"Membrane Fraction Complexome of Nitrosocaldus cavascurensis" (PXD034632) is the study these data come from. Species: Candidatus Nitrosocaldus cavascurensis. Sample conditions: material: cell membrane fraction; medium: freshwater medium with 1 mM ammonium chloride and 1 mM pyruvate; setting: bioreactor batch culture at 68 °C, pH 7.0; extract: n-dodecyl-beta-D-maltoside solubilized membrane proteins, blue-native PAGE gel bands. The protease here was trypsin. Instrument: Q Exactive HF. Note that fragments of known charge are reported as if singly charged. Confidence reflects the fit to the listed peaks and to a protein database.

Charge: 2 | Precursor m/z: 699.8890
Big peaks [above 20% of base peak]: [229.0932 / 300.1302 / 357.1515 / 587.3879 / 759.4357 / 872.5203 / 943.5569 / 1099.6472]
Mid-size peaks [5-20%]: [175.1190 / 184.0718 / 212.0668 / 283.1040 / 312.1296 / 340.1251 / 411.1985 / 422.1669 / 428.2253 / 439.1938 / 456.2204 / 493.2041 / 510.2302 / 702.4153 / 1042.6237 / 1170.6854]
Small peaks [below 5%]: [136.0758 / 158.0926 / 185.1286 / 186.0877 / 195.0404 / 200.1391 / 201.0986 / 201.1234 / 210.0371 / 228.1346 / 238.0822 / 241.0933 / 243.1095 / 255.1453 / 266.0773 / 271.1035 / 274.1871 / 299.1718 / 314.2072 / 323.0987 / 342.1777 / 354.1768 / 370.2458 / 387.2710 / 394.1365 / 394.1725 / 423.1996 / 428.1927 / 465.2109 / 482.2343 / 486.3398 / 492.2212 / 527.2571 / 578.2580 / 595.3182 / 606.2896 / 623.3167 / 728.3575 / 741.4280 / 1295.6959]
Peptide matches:
- NNAGVAIGDTVIVR 0.99
Mods: none; Error: +0.6 ppm; Matched intensity: 86%; Cleavages seen: 12 of 13; From protein: Cell division cycle protein 48 homolog AF_1297 (NCAV_1715, A0A2K5ATA1); Position in protein: 74-87; Species: Candidatus Nitrosocaldus; Order not shown by the fragments: none
Fragment matches: 158.0926 = y1-17; 175.1190 = y1; 185.1286 = internal AI; 186.0877 = internal NA; 201.0986 = a2; 201.1234 = internal TV; 212.0668 = b2-17; 228.1346 = internal AGV; 229.0932 = b2; 243.1095 = internal NAG; 274.1871 = y2; 283.1040 = b3-17; 299.1718 = internal AGVA; 300.1302 = b3; 314.2072 = internal TVI; 340.1251 = b4-17; 342.1777 = internal NAGV; 357.1515 = b4; 370.2458 = y3-17; 387.2710 = y3; 428.2253 = a5; 439.1938 = b5-17; 456.2204 = b5; 486.3398 = y4; 510.2302 = b6-17; 527.2571 = b6; 587.3879 = y5; 623.3167 = b7-17; 702.4153 = y6; 741.4280 = y7-18; 759.4357 = y7; 872.5203 = y8; 943.5569 = y9; 1042.6237 = y10; 1099.6472 = y11; 1170.6854 = y12